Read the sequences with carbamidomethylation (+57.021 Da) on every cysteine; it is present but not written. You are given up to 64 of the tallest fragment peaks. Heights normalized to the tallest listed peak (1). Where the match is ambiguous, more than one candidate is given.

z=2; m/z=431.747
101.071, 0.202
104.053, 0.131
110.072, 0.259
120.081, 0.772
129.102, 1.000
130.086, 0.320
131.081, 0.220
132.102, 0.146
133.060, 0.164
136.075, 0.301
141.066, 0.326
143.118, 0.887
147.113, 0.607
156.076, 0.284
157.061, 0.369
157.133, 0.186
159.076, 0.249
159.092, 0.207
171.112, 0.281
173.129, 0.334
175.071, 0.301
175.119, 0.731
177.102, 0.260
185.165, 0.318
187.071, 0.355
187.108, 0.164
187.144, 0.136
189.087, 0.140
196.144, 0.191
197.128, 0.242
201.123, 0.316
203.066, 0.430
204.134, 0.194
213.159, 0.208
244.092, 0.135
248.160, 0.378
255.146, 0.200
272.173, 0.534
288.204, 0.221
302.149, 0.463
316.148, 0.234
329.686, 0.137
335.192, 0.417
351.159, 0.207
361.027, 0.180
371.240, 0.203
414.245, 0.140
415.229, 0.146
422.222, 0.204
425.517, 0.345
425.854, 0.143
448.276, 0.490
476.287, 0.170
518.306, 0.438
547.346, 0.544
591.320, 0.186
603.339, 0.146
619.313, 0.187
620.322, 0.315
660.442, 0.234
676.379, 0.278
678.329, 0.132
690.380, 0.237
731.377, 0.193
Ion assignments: 147.113 is y1 +K | 248.160 is y2 +T | 335.192 is y3 +S | 448.276 is y4 +I | 547.346 is y5 +V | 203.066 is b2 +SD | 316.148 is b3 +I | 129.102 is y1-H2O | 130.086 is y1-NH3 | 175.071 is a2
ID: SDIVISTK (very strong, 99%)
Mods: none | Molecular formula: C37H67N9O14 | Calculated mass: 861.4807 Da | Bonds covered: 6 of 7 | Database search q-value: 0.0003 | Source protein: Probable voltage-gated potassium channel subunit beta (KAB1, O23016) | Protein positions: 75-82 | Measured neutral mass: 861.479 Da

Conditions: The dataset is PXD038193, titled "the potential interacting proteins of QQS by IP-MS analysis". The sample is from Arabidopsis thaliana. Recorded for this sample: material: anthers; time: flower stage 12-15; genotype: QQS overexpression (35S:QQS-GFP); extract: anti-GFP immunoprecipitation. Proteins were cut into peptides with trypsin. Peptides were fragmented with HCD and the spectra were recorded on LTQ.